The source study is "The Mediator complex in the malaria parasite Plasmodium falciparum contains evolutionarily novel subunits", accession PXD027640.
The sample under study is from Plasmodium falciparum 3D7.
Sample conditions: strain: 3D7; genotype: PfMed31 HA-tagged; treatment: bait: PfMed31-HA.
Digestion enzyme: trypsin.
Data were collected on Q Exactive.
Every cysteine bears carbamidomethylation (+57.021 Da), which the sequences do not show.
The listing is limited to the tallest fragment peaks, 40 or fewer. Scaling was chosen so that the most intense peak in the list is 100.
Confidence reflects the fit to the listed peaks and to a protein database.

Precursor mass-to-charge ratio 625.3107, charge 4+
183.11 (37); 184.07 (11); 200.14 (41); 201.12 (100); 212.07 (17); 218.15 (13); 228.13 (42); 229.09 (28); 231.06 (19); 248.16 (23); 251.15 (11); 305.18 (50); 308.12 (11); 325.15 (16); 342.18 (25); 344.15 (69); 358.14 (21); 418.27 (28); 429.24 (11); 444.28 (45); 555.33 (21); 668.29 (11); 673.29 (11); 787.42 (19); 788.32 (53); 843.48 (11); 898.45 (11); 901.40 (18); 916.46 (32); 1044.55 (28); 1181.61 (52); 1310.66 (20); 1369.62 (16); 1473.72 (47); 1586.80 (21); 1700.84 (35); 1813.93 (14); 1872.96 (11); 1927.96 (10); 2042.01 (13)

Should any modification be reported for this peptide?
None to report.

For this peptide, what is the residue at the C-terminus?
K, that is, lysine.

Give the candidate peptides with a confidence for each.
IDDINNLNIYEHKETMHLSAK (secure)

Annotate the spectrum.
218.15  y2 +AK
305.18  y3 +S
418.27  y4 +L
555.33  y5 +H
787.42  y7 +TM
916.46  y8 +E
1044.55  y9 +K
1181.61  y10 +H
1310.66  y11 +E
1473.72  y12 +Y
1586.80  y13 +I
1700.84  y14 +N
1813.93  y15 +L
1927.96  y16 +N
2042.01  y17 +N
344.15  b3 +IDD
200.14  y2-H2O
898.45  y8-H2O
668.29  b6-NH3
201.12  a2
228.13  int(IN)
229.09  int(NN)
231.06  int(DD)
251.15  int(HL)
342.18  int(INN)

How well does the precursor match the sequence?
Calculated m/z 625.3141 implies an error of -5.4 ppm.

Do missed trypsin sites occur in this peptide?
1: after K13.